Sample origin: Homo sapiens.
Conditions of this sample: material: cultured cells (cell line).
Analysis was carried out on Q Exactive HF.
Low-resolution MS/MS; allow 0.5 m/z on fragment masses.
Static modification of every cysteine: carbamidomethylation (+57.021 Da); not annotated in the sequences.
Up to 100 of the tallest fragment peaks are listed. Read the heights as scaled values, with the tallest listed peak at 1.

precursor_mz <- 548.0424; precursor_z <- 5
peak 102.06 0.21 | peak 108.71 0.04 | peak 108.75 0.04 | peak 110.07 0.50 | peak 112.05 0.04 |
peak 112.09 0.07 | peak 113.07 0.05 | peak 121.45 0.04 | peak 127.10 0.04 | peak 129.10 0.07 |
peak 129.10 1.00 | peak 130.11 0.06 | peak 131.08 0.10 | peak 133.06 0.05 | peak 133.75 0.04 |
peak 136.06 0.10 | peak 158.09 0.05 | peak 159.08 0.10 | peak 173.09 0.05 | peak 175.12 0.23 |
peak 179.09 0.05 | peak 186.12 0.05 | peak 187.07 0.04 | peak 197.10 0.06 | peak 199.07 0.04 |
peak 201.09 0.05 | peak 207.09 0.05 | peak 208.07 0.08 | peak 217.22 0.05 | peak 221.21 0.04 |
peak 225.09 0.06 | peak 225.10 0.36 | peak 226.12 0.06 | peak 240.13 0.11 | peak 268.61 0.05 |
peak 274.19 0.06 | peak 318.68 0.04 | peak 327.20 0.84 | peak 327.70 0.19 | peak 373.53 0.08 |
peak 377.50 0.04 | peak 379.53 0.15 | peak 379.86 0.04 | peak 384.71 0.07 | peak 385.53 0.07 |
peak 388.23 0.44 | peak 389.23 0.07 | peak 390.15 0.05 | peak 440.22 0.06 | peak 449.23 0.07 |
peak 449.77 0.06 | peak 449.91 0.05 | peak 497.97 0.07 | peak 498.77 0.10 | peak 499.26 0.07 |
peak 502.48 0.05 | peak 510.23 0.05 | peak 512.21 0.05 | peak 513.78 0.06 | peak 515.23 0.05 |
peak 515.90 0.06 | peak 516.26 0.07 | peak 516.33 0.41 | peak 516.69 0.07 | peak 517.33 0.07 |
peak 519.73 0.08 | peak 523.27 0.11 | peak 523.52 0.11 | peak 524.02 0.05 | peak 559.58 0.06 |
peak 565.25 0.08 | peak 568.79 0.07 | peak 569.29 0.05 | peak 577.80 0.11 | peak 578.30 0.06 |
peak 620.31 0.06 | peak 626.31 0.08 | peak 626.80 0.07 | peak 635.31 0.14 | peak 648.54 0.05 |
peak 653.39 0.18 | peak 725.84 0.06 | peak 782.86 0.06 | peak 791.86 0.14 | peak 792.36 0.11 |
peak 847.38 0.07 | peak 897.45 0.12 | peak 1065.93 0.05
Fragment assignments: -
Peptide call: none found
Measured neutral mass: 2735.176 Da